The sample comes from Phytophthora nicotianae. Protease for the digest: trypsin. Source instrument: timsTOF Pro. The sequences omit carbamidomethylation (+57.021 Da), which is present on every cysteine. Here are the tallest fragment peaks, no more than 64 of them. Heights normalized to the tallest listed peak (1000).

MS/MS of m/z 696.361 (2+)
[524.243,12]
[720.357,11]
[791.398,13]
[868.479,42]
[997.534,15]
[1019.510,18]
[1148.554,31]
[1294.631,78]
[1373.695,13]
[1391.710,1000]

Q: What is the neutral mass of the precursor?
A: A neutral mass of 1390.707 Da follows from (m/z − 1.00728) × 2.

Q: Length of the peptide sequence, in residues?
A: 13 residues.

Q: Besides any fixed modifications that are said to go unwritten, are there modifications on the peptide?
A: Nope.

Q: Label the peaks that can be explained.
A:
868.479,y8
997.534,y9 +E
1294.631,y12 +PEA
524.243,b5
720.357,b7 +PV
791.398,b8 +A
1019.510,b10 +VE
1148.554,b11 +E
1391.710,parent

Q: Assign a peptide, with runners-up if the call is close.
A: PPEAEPVAVEEPK, confident

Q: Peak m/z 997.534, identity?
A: The peak at m/z 997.534 comes from y9, that is, the last 9 residues (EPVAVEEPK), charge 1+.

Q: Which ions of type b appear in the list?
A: b5, b7, b8, b10 and b11.

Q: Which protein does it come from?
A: PX domain-containing protein (L917_00637, W2M056), residues 78 to 90; the same sequence is also encoded elsewhere (other genes: 3).